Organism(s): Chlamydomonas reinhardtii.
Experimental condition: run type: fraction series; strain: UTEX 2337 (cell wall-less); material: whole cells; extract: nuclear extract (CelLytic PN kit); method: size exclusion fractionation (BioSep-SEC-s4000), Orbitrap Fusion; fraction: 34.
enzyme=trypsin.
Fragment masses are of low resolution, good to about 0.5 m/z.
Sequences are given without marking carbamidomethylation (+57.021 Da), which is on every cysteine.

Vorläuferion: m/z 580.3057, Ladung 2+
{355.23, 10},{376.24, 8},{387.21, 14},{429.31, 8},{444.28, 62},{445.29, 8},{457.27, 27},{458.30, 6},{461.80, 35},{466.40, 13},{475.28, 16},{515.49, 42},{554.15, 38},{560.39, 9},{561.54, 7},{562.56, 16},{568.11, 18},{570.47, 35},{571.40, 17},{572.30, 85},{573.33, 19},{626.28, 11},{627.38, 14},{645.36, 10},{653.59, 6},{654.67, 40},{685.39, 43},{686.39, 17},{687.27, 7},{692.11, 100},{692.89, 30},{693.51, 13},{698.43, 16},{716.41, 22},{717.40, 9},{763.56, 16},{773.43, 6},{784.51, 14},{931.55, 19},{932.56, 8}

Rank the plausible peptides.
EVFVLGAGPDR
Estimated confidence: 0.99

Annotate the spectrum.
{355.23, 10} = unknown,{376.24, 8} = b3,{387.21, 14} = y3,{429.31, 8} = unknown,{444.28, 62} = y4,{445.29, 8} = y4 isotope,{457.27, 27} = b4-H2O,{458.30, 6} = unknown,{461.80, 35} = unknown,{466.40, 13} = y9++,{475.28, 16} = b4,{515.49, 42} = unknown,{554.15, 38} = unknown,{560.39, 9} = a5,{561.54, 7} = unknown,{562.56, 16} = unknown,{568.11, 18} = unknown,{570.47, 35} = unknown,{571.40, 17} = unknown,{572.30, 85} = y6,{573.33, 19} = y6 isotope,{626.28, 11} = unknown,{627.38, 14} = b6-H2O,{645.36, 10} = b6,{653.59, 6} = unknown,{654.67, 40} = unknown,{685.39, 43} = y7,{686.39, 17} = y7 isotope,{687.27, 7} = unknown,{692.11, 100} = unknown,{692.89, 30} = unknown,{693.51, 13} = unknown,{698.43, 16} = b7-H2O,{716.41, 22} = b7,{717.40, 9} = b7 isotope,{763.56, 16} = unknown,{773.43, 6} = b8,{784.51, 14} = y8,{931.55, 19} = y9,{932.56, 8} = y9 isotope

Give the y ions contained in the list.
y3, y4, y6, y7, y8 and y9.

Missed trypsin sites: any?
It has none.